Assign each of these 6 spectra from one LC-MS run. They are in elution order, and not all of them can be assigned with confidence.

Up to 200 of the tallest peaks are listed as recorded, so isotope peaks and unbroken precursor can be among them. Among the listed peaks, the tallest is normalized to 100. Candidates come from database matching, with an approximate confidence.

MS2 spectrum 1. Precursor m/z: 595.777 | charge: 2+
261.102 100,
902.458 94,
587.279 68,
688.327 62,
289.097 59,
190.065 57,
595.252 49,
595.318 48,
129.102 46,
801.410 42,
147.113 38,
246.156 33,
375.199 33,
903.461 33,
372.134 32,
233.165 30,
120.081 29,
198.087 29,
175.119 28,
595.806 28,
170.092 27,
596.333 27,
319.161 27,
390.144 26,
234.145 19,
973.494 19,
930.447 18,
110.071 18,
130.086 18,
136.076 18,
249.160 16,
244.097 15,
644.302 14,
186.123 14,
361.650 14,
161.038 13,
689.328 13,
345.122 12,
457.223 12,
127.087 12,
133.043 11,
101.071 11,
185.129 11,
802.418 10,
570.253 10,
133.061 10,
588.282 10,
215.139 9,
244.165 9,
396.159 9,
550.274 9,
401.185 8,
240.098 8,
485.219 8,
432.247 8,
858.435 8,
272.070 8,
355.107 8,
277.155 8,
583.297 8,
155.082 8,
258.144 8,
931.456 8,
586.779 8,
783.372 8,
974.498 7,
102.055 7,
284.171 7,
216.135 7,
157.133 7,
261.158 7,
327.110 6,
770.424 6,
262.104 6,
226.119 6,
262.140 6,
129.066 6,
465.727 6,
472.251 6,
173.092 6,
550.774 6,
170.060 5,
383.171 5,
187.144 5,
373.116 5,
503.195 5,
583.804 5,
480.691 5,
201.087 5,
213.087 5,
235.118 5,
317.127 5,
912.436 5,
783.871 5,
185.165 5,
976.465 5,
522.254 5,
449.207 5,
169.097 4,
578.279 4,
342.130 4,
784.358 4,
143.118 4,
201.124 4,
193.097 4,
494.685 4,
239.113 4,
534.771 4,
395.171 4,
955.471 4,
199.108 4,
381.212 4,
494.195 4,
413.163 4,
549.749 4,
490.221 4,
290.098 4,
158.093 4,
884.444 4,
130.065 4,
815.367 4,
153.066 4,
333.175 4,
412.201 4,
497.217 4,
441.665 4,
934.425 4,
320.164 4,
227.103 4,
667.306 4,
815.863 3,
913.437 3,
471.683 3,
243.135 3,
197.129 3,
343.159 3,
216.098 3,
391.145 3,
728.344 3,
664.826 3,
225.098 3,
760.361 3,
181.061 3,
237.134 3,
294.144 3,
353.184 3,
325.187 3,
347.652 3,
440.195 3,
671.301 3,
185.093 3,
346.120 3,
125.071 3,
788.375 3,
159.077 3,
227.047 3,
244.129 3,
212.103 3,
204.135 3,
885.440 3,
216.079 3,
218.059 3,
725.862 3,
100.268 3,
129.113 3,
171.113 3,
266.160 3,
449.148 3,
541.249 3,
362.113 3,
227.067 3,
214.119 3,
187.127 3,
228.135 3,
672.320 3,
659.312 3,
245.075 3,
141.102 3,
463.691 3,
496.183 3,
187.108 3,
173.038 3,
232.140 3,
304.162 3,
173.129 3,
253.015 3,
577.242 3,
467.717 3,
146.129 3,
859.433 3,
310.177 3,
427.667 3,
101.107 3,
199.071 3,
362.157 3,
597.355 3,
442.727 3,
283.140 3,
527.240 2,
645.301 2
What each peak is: 175.119 = y1 +R, 246.156 = y2 +A, 375.199 = y3 +E, 490.221 = y4 +D, 587.279 = y5 +P, 294.144 = y5++, 688.327 = y6 +T, 801.410 = y7 +I, 902.458 = y8 +T, 973.494 = y9 +A, 218.059 = b1 +[+57.0215]-C[+57.0215], 289.097 = b2 +A, 390.144 = b3 +T, 158.093 = y1-NH3, 570.253 = y5-NH3, 671.301 = y6-NH3, 884.444 = y8-H2O, 442.727 = y8-H2O++, 372.134 = b3-H2O, 485.219 = b4-H2O, 190.065 = a1, 261.102 = a2, 155.082 = internal-AT-H2O, 171.113 = internal-TP-CO, 173.092 = internal-AT, 185.093 = internal-PD-CO, 187.144 = internal-TI-CO, 197.129 = internal-TI-H2O, 199.108 = internal-TP, 201.087 = internal-EA, 213.087 = internal-PD, 215.139 = internal-TI, 227.067 = internal-DE-H2O, 245.075 = internal-DE, 342.130 = internal-PDE, 102.055 = immonium E, 129.113 = immonium R, 133.043 = immonium C(cam), 262.104 = a2 iso1, 290.098 = b2 iso1, 391.145 = b3 iso1, 588.282 = y5 iso1, 689.328 = y6 iso1, 802.418 = y7 iso1, 885.440 = y8-H2O iso1, 903.461 = y8 iso1, 974.498 = y9 iso1
Rank 1: [+57.0215]-C[+57.0215]ATITPDEAR (prob. 0.75)

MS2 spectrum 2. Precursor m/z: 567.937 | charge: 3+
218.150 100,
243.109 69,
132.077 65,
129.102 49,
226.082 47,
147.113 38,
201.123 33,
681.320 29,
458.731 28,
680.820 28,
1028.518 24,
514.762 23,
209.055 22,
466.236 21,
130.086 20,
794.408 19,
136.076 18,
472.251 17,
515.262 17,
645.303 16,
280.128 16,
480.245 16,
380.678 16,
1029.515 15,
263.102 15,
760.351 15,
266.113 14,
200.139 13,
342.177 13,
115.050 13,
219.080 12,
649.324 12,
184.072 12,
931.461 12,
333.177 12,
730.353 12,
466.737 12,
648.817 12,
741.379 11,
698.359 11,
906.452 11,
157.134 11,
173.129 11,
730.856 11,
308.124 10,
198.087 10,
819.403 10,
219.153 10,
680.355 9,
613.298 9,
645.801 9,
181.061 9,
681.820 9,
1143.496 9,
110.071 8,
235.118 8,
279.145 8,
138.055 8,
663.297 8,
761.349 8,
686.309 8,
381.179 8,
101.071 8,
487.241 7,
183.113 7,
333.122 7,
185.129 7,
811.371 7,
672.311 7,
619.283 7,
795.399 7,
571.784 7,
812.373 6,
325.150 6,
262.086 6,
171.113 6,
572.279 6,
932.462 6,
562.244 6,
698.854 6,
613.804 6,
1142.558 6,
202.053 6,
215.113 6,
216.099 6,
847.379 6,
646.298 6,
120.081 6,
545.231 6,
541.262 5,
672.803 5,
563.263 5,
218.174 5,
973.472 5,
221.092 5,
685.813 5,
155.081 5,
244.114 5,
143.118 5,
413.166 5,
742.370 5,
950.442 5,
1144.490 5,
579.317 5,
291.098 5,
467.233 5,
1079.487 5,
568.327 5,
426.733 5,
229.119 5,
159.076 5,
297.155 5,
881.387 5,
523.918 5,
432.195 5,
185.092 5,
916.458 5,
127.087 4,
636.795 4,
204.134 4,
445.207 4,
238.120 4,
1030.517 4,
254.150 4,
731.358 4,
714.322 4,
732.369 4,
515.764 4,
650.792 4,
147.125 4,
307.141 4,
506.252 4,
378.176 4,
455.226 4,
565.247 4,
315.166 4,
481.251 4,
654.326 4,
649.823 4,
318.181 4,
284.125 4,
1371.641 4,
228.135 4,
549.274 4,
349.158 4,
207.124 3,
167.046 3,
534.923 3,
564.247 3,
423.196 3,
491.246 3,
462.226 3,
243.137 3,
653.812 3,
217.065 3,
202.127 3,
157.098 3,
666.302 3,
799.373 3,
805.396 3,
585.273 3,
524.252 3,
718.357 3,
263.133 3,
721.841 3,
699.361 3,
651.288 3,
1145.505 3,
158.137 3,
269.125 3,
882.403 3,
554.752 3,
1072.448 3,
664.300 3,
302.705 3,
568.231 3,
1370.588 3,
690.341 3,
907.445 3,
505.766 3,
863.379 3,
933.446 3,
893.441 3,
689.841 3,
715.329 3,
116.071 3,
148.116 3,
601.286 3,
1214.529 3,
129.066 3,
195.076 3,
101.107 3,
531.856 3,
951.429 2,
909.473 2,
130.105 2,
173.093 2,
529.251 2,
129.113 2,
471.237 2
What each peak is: no assignments
Rank 1: no reliable match

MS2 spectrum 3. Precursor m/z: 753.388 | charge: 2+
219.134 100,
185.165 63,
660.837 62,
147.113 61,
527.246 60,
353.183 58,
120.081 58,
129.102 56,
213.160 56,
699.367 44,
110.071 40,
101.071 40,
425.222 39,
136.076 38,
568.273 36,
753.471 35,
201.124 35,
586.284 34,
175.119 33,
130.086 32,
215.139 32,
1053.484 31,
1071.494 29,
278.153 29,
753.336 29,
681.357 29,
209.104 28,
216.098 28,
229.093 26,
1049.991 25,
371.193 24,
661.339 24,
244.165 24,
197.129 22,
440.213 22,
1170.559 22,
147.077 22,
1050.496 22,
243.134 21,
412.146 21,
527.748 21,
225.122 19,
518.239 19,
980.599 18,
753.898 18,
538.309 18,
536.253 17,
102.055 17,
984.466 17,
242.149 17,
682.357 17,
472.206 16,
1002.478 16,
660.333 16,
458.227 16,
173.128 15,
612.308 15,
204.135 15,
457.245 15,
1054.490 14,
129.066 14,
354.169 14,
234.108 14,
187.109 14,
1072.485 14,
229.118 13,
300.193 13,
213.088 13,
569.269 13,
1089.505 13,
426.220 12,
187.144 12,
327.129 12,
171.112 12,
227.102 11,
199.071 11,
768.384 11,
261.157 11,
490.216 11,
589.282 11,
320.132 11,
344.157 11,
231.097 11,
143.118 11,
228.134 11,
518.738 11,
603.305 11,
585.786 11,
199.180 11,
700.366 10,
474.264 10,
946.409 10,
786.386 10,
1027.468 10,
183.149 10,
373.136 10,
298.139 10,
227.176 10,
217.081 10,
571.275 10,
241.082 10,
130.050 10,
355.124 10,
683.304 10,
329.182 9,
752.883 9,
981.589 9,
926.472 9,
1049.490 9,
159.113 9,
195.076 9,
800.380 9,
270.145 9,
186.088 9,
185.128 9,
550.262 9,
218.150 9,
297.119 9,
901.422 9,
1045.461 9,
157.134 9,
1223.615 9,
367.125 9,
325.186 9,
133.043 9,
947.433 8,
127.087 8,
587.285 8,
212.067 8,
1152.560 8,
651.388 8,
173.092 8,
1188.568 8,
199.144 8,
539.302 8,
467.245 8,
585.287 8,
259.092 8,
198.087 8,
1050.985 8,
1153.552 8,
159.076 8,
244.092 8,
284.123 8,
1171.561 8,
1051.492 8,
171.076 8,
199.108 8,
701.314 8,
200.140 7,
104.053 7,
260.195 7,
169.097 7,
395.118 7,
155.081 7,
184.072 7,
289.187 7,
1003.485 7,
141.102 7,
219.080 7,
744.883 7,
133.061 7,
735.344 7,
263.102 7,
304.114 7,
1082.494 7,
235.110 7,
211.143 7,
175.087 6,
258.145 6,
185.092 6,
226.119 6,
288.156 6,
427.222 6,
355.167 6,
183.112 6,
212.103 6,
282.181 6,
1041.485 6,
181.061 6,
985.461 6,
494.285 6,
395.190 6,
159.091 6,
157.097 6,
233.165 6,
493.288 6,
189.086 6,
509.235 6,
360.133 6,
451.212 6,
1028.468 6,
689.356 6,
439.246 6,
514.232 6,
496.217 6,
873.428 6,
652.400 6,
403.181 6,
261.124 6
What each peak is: 219.134 = y2 +LS, 243.134 = b2 +EL, 371.193 = b3 +Q, 458.227 = b4 +S, 586.284 = b5 +Q, 699.367 = b6 +I, 901.422 = b8 +SD, 1002.478 = b9 +T, 1089.505 = b10 +S, 1188.568 = b11 +V, 201.124 = y2-H2O, 300.193 = y3-H2O, 225.122 = b2-H2O, 353.183 = b3-H2O, 354.169 = b3-NH3, 440.213 = b4-H2O, 568.273 = b5-H2O, 681.357 = b6-H2O, 768.384 = b7-H2O, 984.466 = b9-H2O, 1071.494 = b10-H2O, 1170.559 = b11-H2O, 102.055 = a1, 215.139 = a2, 873.428 = a8, 744.883 = precursor-NH3++, 270.145 = internal-TSV-H2O, 288.156 = internal-TSV, 304.114 = internal-SDT, 329.182 = internal-LQS, 344.157 = internal-QSQ, 403.181 = internal-DTSV, 457.245 = internal-LQSQ, 101.071 = immonium Q, 587.285 = b5 iso1, 682.357 = b6-H2O iso1, 700.366 = b6 iso1, 985.461 = b9-H2O iso1, 1003.485 = b9 iso1, 1171.561 = b11-H2O iso1
Rank 1: ELQSQISDTSVVLS (prob. 0.99)
Modifications: none
Bonds covered: 10 of 13
Peptide ends: one end was not made by the enzyme
Order not fixed by the main ion series: E1-L2, S7-D8, L13-S14

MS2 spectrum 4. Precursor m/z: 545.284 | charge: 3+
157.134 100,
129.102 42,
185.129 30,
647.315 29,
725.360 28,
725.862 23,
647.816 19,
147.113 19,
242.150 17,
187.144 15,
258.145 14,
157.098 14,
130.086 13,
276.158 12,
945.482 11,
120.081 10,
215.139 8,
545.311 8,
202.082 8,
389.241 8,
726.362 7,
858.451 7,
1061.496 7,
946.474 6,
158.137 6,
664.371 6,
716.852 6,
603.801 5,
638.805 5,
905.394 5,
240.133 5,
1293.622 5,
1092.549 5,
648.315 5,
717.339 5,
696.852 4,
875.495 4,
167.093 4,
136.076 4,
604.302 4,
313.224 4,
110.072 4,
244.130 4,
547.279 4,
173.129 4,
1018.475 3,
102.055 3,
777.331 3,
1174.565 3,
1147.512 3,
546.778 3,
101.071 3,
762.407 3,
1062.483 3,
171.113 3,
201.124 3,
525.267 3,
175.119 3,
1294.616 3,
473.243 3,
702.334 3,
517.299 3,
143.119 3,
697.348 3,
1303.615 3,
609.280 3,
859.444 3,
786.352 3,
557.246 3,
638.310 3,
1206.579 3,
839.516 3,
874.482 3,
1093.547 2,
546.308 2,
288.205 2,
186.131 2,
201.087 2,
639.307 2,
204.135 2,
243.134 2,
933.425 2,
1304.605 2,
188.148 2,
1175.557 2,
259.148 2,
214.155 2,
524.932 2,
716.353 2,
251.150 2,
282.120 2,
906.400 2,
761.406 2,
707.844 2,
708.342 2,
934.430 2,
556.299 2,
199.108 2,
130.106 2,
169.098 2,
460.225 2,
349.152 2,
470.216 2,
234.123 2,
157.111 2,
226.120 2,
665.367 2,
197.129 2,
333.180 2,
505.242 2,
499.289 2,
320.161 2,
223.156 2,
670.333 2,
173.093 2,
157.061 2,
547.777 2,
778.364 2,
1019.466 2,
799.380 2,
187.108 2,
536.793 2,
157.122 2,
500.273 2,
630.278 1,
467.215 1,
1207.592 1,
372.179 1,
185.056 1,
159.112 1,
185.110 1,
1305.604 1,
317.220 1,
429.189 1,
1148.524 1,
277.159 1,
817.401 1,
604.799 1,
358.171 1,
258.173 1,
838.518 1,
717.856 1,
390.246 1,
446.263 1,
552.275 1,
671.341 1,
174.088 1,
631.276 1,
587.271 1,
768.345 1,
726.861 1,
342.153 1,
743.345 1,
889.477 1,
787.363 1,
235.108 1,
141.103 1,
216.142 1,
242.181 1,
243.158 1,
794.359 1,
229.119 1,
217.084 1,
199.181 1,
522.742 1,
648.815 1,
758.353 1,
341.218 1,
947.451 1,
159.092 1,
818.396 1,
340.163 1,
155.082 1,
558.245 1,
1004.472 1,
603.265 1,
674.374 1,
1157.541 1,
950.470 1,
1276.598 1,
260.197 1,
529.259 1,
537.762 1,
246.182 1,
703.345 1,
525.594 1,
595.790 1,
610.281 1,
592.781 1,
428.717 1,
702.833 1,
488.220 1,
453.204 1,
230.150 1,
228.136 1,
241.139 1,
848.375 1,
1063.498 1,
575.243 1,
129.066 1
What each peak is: 147.113 = y1 +K, 276.158 = y2 +E, 389.241 = y3 +I, 517.299 = y4 +Q, 664.371 = y5 +F, 858.451 = y6 +H[+57.0215], 945.482 = y7 +S, 473.243 = y7++, 1092.549 = y8 +F, 1206.579 = y9 +N, 603.801 = y9++, 1293.622 = y10 +S, 647.315 = y10++, 696.852 = y11++ +V, 725.360 = y12++ +G, 185.129 = b2 +AL, 242.150 = b3 +G, 341.218 = b4 +V, 129.102 = y1-H2O, 130.086 = y1-NH3, 258.145 = y2-H2O, 499.289 = y4-H2O, 500.273 = y4-NH3, 1276.598 = y10-NH3, 638.310 = y10-H2O++, 638.805 = y10-NH3++, 716.353 = y12-H2O++, 716.852 = y12-NH3++, 525.267 = b6-NH3, 157.134 = a2, 214.155 = a3, 313.224 = a4, 143.119 = internal-LG-CO, 157.098 = internal-GV, 159.112 = internal-VS-CO, 169.098 = internal-VS-H2O, 171.113 = internal-LG, 174.088 = internal-SN-CO, 187.108 = internal-VS, 202.082 = internal-SN, 215.139 = internal-IE-CO, 226.120 = internal-GVS-H2O, 235.108 = internal-FS, 243.134 = internal-IE, 244.130 = internal-GVS, 282.120 = internal-SH[+57.0215], 349.152 = internal-SNF, 358.171 = internal-GVSN, 429.189 = internal-FSH[+57.0215], 470.216 = internal-H[+57.0215]FQ, 557.246 = internal-SH[+57.0215]FQ, 101.071 = immonium Q, 102.055 = immonium E, 110.072 = immonium H, 120.081 = immonium F, 130.106 = y1-H2O iso1, 158.137 = a2 iso1, 186.131 = b2 iso1, 216.142 = internal-IE-CO iso1, 259.148 = y2-H2O iso1, 277.159 = y2 iso1, 390.246 = y3 iso1, 558.245 = internal-SH[+57.0215]FQ iso1, 604.302 = y9++ iso1, 604.799 = y9++ iso2, 639.307 = y10-NH3++ iso1, 647.816 = y10++ iso1, 648.315 = y10++ iso2, 648.815 = y10++ iso3, 697.348 = y11++ iso1, 725.862 = y12++ iso1, 726.362 = y12++ iso2, 726.861 = y12++ iso3, 1093.547 = y8 iso1, 1207.592 = y9 iso1, 1294.616 = y10 iso1
Rank 1: ALGVSNFSH[+57.0215]FQIEK (prob. 0.90)
Modifications: carbamidomethylation on H9
Bonds covered: 12 of 13
Order not fixed by the main ion series: A1-L2

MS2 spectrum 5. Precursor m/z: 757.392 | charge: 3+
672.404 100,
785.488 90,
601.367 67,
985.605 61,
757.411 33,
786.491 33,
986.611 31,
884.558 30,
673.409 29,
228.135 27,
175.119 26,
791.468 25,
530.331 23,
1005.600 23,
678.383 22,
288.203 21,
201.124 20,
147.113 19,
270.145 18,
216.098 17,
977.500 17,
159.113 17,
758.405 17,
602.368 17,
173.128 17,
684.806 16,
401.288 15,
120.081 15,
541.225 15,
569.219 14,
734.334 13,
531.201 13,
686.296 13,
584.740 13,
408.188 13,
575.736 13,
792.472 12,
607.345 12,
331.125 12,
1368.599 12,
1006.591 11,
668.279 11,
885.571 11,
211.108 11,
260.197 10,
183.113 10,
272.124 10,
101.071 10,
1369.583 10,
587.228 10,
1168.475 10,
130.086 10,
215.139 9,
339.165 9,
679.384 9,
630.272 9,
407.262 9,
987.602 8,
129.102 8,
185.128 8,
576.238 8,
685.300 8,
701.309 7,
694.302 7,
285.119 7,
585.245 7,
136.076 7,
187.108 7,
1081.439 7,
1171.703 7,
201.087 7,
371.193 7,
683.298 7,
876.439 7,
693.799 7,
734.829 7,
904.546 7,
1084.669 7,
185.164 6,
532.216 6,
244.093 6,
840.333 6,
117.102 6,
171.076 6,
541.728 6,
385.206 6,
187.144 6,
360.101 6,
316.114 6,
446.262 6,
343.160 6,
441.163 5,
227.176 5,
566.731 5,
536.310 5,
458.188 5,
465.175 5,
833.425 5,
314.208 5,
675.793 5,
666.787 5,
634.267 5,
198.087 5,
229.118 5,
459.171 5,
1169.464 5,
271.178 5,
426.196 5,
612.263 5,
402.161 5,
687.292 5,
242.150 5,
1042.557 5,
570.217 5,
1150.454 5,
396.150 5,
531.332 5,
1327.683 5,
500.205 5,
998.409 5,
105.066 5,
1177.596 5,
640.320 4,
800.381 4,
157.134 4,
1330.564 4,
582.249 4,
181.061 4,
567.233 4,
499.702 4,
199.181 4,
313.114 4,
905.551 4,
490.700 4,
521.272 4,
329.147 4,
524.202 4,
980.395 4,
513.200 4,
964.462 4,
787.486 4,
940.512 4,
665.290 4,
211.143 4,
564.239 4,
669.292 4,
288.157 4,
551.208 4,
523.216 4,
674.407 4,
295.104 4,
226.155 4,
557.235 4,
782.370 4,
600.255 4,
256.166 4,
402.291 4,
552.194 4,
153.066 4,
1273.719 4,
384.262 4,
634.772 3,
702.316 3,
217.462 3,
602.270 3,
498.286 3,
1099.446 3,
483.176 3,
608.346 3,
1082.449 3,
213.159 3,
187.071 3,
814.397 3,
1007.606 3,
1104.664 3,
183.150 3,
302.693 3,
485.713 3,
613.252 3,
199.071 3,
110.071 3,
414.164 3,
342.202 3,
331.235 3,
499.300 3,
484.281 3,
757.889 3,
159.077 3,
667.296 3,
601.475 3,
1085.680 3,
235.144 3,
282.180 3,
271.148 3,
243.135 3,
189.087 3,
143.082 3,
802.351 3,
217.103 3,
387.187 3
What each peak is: no assignments
Rank 1: unknown

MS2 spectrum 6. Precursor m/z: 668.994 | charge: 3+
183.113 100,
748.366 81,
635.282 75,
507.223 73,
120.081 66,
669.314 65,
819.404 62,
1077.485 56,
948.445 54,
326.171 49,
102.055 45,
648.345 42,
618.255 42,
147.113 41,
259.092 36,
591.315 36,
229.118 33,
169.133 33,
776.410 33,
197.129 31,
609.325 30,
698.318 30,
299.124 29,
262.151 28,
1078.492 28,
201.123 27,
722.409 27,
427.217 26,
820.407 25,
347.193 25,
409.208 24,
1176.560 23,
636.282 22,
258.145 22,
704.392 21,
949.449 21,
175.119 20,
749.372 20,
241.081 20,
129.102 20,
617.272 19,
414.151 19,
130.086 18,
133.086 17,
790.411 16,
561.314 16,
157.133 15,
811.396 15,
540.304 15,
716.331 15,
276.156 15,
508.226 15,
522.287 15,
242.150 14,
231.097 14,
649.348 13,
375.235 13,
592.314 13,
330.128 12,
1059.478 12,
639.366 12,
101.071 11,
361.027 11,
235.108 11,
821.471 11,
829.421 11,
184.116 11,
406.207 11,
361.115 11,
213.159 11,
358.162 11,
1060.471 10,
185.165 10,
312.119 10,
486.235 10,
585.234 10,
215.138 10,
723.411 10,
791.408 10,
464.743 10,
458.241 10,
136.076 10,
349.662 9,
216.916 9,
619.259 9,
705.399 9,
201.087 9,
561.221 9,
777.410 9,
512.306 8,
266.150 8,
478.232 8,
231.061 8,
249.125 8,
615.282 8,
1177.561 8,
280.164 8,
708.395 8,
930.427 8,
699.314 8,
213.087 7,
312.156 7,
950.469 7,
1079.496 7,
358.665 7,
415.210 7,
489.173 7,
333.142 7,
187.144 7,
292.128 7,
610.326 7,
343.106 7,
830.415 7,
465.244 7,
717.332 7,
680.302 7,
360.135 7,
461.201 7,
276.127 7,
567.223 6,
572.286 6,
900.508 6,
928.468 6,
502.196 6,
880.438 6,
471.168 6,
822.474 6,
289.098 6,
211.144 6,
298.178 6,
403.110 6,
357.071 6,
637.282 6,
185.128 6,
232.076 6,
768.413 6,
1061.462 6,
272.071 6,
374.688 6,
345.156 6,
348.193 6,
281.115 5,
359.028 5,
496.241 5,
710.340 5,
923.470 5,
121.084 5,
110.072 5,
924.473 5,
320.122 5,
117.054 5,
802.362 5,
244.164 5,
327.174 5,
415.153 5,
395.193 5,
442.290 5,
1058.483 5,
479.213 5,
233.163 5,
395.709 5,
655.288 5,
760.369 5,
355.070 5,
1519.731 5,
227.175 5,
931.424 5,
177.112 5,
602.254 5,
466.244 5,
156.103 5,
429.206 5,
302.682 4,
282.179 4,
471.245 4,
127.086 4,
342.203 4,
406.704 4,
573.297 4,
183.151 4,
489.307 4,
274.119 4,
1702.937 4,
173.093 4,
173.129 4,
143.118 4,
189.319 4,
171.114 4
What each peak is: 147.113 = y1 +K, 276.156 = y2 +E, 347.193 = y3 +A, 507.223 = y4 +C[+57.0215], 635.282 = y5 +Q, 748.366 = y6 +I, 374.688 = y6++, 819.404 = y7 +A, 948.445 = y8 +E, 1077.485 = y9 +E, 1176.560 = y10 +V, 1519.731 = y13 +ETL, 760.369 = y13++, 274.119 = b2 +IC[+57.0215], 486.235 = b4 +P[+15.9949]V, 615.282 = b5 +E, 716.331 = b6 +T, 829.421 = b7 +L, 129.102 = y1-H2O, 130.086 = y1-NH3, 258.145 = y2-H2O, 617.272 = y5-H2O, 618.255 = y5-NH3, 930.427 = y8-H2O, 1059.478 = y9-H2O, 698.318 = b6-H2O, 811.396 = b7-H2O, 458.241 = a4, 312.119 = internal-EEA-H2O, 330.128 = internal-EEA, 342.203 = internal-LVE, 343.106 = internal-C[+57.0215]AE-H2O, 358.162 = internal-VEE, 360.135 = internal-QC[+57.0215]A, 361.115 = internal-C[+57.0215]AE, 471.245 = internal-LVEE, 489.173 = internal-QC[+57.0215]AE, 502.196 = internal-C[+57.0215]P[+15.9949]VE, 101.071 = immonium Q, 102.055 = immonium E, 508.226 = y4 iso1, 619.259 = y5-NH3 iso1, 636.282 = y5 iso1, 637.282 = y5 iso2, 717.332 = b6 iso1, 749.372 = y6 iso1, 820.407 = y7 iso1, 931.424 = y8-H2O iso1, 949.449 = y8 iso1, 1078.492 = y9 iso1, 1079.496 = y9 iso2, 1177.561 = y10 iso1
Rank 1: IC[+57.0215]P[+15.9949]VETLVEEAIQC[+57.0215]AEK (prob. 0.70)

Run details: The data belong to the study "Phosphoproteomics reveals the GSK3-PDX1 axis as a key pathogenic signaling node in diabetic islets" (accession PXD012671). The study covers Homo sapiens and Mus musculus. The study maps proteome and phosphoproteome remodeling in pancreatic islets of obese diabetic mice versus controls and in human islets chronically exposed to high glucose, to identify signaling nodes such as GSK3-PDX1 that control insulin secretion. Only one human islet run is present here. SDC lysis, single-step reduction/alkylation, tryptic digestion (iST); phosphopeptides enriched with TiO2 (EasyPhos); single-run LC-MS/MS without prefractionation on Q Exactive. Recorded for this sample: material: pancreatic islets. Digestion of the proteins employed trypsin. MS instrument: Q Exactive | fragmentation: HCD.